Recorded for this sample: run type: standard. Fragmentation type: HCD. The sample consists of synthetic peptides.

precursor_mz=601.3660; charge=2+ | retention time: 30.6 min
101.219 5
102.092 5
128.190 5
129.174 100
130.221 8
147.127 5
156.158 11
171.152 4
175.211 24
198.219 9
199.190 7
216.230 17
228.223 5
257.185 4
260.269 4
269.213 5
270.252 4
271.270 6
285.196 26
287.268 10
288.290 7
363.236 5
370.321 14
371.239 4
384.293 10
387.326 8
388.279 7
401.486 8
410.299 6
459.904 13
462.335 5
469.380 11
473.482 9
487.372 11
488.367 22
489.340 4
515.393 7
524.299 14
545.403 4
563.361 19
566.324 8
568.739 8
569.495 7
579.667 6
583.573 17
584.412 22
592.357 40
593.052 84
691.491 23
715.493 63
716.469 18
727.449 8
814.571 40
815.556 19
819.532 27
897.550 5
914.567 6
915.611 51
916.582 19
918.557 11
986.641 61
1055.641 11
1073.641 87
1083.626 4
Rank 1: KSATVNLTVIR - 60%; alternatively anything else - 40%
Marked peaks: 592.357: parent-H2O(2+), 897.550: y8-H2O, 1055.641: y10-H2O, 1073.641: y10